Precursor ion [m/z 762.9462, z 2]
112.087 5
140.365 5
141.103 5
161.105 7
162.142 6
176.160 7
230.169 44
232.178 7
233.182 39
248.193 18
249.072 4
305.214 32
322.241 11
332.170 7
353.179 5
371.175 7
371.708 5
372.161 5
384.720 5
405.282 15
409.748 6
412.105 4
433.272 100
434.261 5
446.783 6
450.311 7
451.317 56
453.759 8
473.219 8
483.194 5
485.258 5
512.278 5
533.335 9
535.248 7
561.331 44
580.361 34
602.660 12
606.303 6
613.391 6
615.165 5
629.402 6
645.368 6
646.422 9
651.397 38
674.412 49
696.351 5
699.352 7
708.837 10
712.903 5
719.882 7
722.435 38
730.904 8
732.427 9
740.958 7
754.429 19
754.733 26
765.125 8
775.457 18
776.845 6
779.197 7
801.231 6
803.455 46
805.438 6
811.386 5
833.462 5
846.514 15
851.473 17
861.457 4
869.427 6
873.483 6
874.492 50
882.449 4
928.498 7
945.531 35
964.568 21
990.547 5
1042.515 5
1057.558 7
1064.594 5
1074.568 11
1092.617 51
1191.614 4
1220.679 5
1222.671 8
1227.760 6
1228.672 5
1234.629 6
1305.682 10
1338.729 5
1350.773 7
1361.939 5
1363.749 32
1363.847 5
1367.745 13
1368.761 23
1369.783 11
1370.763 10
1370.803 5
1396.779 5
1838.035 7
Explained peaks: y1 at 451.317, y2 at 580.361, y3 at 651.397, y4 at 722.435, y5 at 851.473, y6 at 964.568, y7 at 1092.617, b1 at 433.272, b2 at 561.331, b3 at 674.412, b4 at 803.455, b5 at 874.492, b6 at 945.531, b7 at 1074.568, y5-18 at 833.462, b6-17 at 928.498, a2 at 533.335, a3 at 646.422, a4 at 775.457, prec-17^2 at 754.429, cleaved tag at 305.214
Putative peptide: [TMTpro]-QQLEAAEK[TMTpro], 99%
PTMs: a TMTpro tag on the N-terminus and a TMTpro tag on K8
Chemical formula: C54[13C]14H115N13[15N]4O21
Theoretical neutral mass: 1523.8805 Da
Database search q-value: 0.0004
Source protein: CAP-Gly domain-containing linker protein 1 (CLIP1, P30622)
Protein positions: 795-802
Organism: Homo sapiens
Observed mass: 1523.878 Da
Order not fixed by the main ion series: none

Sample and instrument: Biological source: Homo sapiens. Recorded for this sample: run type: fraction series; material: spinal cord tissue; extract: high-pH reversed-phase peptide fraction; fraction: 62. Proteins were digested with trypsin. Fragmentation by HCD; spectra measured on Orbitrap Astral.